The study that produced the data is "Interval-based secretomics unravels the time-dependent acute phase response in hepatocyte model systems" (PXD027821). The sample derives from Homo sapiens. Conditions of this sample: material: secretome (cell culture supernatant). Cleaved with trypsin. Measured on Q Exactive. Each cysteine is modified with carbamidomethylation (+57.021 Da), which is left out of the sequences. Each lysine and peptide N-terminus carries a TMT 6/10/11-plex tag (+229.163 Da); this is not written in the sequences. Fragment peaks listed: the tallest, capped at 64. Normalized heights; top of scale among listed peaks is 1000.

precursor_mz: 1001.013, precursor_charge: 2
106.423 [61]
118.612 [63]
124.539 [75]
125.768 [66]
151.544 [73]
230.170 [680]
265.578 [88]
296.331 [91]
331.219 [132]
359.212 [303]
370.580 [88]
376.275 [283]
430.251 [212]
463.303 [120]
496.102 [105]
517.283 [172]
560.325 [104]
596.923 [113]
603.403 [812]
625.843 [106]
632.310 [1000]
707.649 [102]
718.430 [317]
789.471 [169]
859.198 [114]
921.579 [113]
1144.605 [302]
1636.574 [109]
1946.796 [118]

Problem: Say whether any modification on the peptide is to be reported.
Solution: Nope.

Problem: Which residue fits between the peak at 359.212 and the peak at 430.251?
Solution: Delta = 71.039; match: alanine (A) (residue mass 71.037).

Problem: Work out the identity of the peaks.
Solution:
* 230.170 = tag ion
* 331.219 = a1
* 359.212 = b1
* 376.275 = y1
* 430.251 = b2
* 517.283 = b3
* 603.403 = y4
* 632.310 = b4
* 718.430 = y5
* 789.471 = y6
* 1144.605 = y9

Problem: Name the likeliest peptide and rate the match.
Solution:
- EASDPQPEEADGGLK (prob. 0.99)

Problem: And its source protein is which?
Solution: F-actin-capping protein subunit alpha-1 (CAPZA1, P52907), residues 104 to 118.

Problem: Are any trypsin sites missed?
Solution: Missed cleavages: none.

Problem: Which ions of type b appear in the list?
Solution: b1, b2, b3 and b4.